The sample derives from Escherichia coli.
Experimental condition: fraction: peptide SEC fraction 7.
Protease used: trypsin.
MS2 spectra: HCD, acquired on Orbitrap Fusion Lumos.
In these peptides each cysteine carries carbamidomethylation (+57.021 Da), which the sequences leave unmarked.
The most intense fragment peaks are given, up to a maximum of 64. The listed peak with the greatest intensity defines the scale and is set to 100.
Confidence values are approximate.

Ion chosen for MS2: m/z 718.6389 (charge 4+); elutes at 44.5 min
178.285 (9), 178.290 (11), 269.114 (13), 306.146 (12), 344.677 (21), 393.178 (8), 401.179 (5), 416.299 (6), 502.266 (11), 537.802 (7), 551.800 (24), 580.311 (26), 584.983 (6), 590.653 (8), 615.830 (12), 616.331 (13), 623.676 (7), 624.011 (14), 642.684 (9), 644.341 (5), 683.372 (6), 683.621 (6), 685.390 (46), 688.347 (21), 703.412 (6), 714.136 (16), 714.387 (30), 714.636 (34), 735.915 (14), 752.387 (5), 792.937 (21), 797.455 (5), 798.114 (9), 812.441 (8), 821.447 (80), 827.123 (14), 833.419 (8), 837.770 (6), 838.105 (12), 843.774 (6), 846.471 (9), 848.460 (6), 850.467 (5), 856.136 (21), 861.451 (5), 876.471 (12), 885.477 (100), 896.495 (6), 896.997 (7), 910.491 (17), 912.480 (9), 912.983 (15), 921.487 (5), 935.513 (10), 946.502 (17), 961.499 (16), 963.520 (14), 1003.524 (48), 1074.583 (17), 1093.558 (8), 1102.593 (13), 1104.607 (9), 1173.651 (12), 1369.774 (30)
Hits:
1. AAYSSGKPAIGVGAGNTPVVIDE(me)TADIKR, probability 85%
Modified residues: methylation on E23 | Elemental formula: C125H207N35O42 | Explained intensity: 78% | Bonds covered: 19 of 28 | From protein: Bifunctional aldehyde-alcohol dehydrogenase AdhE (adhE, P0A9Q8) | Observed mass: 2870.526 Da | Residues whose order the peaks leave open: G6-A9, P18-V19, T24-D26, I27-R29
Peak identities:
178.285 9 unknown
178.290 11 unknown
269.114 13 unknown
306.146 12 b3
344.677 21 unknown
393.178 8 b4
401.179 5 unknown
416.299 6 y3
502.266 11 b11^2
537.802 7 unknown
551.800 24 b12^2
580.311 26 b13^2
584.983 6 unknown
590.653 8 y17^3
615.830 12 b14^2
616.331 13 b14^2 iso1
623.676 7 y18^3
624.011 14 y18^3 iso1
642.684 9 y19^3
644.341 5 b15^2
683.372 6 unknown
683.621 6 unknown
685.390 46 y12^2
688.347 21 unknown
703.412 6 y6
714.136 16 parent-H2O^4
714.387 30 parent-NH3^4
714.636 34 parent-NH3^4 iso1
735.915 14 y13^2
752.387 5 unknown
792.937 21 y14^2
797.455 5 unknown
798.114 9 y24^3
812.441 8 y15-H2O^2
821.447 80 y15^2
827.123 14 y25^3
833.419 8 b9
837.770 6 unknown
838.105 12 unknown
843.774 6 unknown
846.471 9 y7
848.460 6 y16-NH3^2
850.467 5 unknown
856.136 21 y26^3
861.451 5 unknown
876.471 12 y17-H2O^2
885.477 100 y17^2
896.495 6 unknown
896.997 7 unknown
910.491 17 y27^3
912.480 9 unknown
912.983 15 unknown
921.487 5 unknown
935.513 10 unknown
946.502 17 b10
961.499 16 y8
963.520 14 y19^2
1003.524 48 b11
1074.583 17 y9
1093.558 8 unknown
1102.593 13 b12
1104.607 9 unknown
1173.651 12 y10
1369.774 30 y12